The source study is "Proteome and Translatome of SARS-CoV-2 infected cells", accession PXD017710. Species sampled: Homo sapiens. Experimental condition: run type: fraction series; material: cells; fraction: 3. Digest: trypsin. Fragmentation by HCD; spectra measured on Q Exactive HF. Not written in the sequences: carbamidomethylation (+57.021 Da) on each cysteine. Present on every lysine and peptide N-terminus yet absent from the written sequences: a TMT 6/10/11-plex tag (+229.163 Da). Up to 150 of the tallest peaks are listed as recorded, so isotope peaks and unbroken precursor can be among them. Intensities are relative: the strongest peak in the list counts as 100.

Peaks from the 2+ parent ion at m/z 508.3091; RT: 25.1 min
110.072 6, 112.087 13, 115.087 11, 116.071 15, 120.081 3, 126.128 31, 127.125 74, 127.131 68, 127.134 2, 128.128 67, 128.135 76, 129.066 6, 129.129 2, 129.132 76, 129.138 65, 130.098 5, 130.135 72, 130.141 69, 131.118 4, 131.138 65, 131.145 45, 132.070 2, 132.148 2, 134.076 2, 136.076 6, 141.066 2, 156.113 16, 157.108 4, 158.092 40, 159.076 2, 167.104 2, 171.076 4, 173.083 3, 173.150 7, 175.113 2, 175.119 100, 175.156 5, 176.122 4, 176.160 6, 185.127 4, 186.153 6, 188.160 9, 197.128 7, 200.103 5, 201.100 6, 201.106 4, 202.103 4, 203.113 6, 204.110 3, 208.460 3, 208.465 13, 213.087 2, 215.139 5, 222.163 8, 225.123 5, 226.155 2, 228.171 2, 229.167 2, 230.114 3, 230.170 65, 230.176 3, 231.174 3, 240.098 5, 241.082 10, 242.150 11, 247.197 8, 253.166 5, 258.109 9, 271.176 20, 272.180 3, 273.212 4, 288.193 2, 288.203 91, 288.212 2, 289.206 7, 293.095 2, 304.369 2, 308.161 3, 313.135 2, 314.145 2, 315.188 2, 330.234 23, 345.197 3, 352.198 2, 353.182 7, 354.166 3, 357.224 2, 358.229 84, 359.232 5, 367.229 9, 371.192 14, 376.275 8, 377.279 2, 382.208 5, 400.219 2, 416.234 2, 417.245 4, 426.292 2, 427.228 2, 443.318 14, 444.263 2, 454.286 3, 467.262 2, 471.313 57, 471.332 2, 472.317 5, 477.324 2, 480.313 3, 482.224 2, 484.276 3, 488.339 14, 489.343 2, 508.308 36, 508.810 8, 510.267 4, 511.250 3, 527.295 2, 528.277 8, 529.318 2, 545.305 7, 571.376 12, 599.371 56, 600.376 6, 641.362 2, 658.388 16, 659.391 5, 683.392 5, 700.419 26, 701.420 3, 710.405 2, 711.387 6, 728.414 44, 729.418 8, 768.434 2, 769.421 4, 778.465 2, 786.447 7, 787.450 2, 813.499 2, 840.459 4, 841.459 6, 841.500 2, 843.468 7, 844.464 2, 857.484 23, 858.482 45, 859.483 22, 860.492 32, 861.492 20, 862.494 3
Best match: AGLQELR, fairly confident, 95%
Calculated mass: 1014.6025 Da
Precursor neutral mass: 1014.604 Da
Residues whose order the peaks leave open: A1-G2
Matched peaks: 175.119 y1, 288.203 y2, 358.229 b2, 128.135 tag reporter, 129.132 tag reporter, 127.125 tag reporter, 130.135 tag reporter, 130.141 tag reporter, 127.131 tag reporter, 128.128 tag reporter, 129.138 tag reporter, 230.170 cleaved tag, 131.138 tag reporter, 471.313 b3, 599.371 b4, 131.145 tag reporter, 728.414 b5, 158.092 y1-NH3, 508.308 prec^2+, 126.128 tag reporter, 700.419 a5, 330.234 a2, 271.176 y2-NH3, 658.388 y5, 371.192 int LQE, 443.318 a3, 112.087 Imm-R-NH3, 571.376 a4, 242.150 int LQ, 258.109 int QE, 729.418 b5 isotope, 508.810 prec^2+ isotope, 528.277 y4-NH3, 289.206 y2 isotope, 353.182 int LQE-H2O, 545.305 y4, 600.376 b4 isotope, 711.387 b5-NH3, 359.232 b2 isotope, 472.317 b3 isotope, 240.098 int QE-H2O, 659.391 y5 isotope, 273.212 a1, 176.122 y1 isotope, 157.108 y1-H2O, 417.245 y3, 230.114 int QE-CO, 701.420 a5 isotope, 272.180 y2-NH3 isotope, 231.174 cleaved tag isotope, 484.276 int LQEL, 841.500 b6, 132.148 tag reporter isotope, 527.295 y4-H2O, 813.499 a6, 641.362 y5-NH3, 129.129 tag reporter, 400.219 y3-NH3, 710.405 b5-H2O, 127.134 tag reporter